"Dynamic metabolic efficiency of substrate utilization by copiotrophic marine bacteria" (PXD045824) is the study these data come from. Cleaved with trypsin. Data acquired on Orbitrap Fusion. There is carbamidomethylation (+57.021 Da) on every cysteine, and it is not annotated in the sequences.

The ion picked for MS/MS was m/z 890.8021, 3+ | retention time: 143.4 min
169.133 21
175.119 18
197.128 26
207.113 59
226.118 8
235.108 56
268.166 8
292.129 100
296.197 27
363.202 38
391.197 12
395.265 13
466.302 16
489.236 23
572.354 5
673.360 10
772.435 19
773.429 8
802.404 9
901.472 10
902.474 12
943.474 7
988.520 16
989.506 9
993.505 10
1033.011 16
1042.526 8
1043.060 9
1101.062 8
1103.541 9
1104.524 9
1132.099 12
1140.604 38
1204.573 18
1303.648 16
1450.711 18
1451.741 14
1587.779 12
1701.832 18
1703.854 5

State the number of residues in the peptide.
25 residues long.

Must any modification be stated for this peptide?
Nope.

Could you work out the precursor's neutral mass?
2669.384 Da [(m/z − 1.00728) × 3].

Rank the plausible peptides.
  SFGVPVVVAINHFVTDTDAEVQAVR, 0.99

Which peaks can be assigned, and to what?
175.119 y1, 572.354 y5, 772.435 y7, 988.520 y9, 1103.541 y10, 1204.573 y11, 1303.648 y12, 1450.711 y13, 1587.779 y14, 1701.832 y15, 943.474 y17++, 1042.526 y19++, 1140.604 y21++, 235.108 b2, 292.129 b3, 391.197 b4, 1132.099 y21-NH3++, 207.113 a2, 363.202 a4, 169.133 VP-CO internal, 197.128 VP internal, 296.197 VPV internal, 395.265 VPVV internal, 466.302 PVVVA internal

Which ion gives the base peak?
The ion b3 accounts for m/z 292.129: the first 3 residues (SFG), charge 1+.

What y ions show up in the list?
y1, y5, y7, y9, y10, y11, y12, y13, y14, y15, y17, y19 and y21.